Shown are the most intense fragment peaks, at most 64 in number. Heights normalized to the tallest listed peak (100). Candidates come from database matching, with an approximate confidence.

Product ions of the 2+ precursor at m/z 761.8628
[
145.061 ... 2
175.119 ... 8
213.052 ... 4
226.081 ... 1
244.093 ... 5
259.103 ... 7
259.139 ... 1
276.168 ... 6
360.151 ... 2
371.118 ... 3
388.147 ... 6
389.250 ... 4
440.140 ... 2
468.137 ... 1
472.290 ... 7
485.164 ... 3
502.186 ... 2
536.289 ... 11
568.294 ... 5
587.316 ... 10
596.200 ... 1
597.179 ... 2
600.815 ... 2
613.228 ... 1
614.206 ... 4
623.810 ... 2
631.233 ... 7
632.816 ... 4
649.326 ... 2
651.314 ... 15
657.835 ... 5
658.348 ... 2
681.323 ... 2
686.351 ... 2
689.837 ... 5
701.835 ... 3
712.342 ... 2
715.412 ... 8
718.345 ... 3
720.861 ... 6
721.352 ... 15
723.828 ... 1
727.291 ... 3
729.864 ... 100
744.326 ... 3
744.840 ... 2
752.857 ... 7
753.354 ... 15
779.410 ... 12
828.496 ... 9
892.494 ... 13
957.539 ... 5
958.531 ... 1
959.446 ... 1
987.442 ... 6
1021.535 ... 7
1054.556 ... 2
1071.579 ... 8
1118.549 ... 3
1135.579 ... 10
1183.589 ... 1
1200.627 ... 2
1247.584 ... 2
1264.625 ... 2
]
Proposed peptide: SGNENELKDM(+15.99)ITR, secure, 99%
PTMs: oxidation on M10 | Elemental formula: C60H103N19O25S | Calculated mass: 1521.7093 Da | Precursor error: +1.1 ppm | Matched intensity: 87% | Bonds covered: 12 of 12 | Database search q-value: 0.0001 | Species: Danio rerio
Interpreted peaks:
[
145.061 ... 2 b2
175.119 ... 8 y1
213.052 ... 4 none
226.081 ... 1 int NE-H2O
244.093 ... 5 int NE
259.103 ... 7 b3
259.139 ... 1 y2-NH3
276.168 ... 6 y2
360.151 ... 2 a4
371.118 ... 3 b4-NH3
388.147 ... 6 b4
389.250 ... 4 y3
440.140 ... 2 none
468.137 ... 1 none
472.290 ... 7 y4-CH4SO
485.164 ... 3 b5-NH3
502.186 ... 2 b5
536.289 ... 11 y4
568.294 ... 5 y9^2+
587.316 ... 10 y5-CH4SO
596.200 ... 1 none
597.179 ... 2 none
600.815 ... 2 y10-CH4SO^2+
613.228 ... 1 b6-H2O
614.206 ... 4 b6-NH3
623.810 ... 2 y10-H2O^2+
631.233 ... 7 b6
632.816 ... 4 y10^2+
649.326 ... 2 none
651.314 ... 15 y5
657.835 ... 5 y11-CH4SO^2+
658.348 ... 2 none
681.323 ... 2 y11-NH3^2+
686.351 ... 2 y12-CH4SO^2+
689.837 ... 5 y11^2+
701.835 ... 3 none
712.342 ... 2 none
715.412 ... 8 y6-CH4SO
718.345 ... 3 y12^2+
720.861 ... 6 none
721.352 ... 15 none
723.828 ... 1 none
727.291 ... 3 b7-NH3
729.864 ... 100 parent-CH4SO^2+
744.326 ... 3 none
744.840 ... 2 none
752.857 ... 7 parent-H2O^2+
753.354 ... 15 parent-NH3^2+
779.410 ... 12 y6
828.496 ... 9 y7-CH4SO
892.494 ... 13 y7
957.539 ... 5 y8-CH4SO
958.531 ... 1 none
959.446 ... 1 a9
987.442 ... 6 b9
1021.535 ... 7 y8
1054.556 ... 2 none
1071.579 ... 8 y9-CH4SO
1118.549 ... 3 y9-NH3
1135.579 ... 10 y9
1183.589 ... 1 none
1200.627 ... 2 y10-CH4SO
1247.584 ... 2 none
1264.625 ... 2 y10
]

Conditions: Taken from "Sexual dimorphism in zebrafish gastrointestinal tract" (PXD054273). Material from Danio rerio was analysed. The sample: material: gastrointestinal tract. The proteins underwent trypsin digestion. The instrument in this experiment was Q Exactive HF; ions were fragmented by HCD.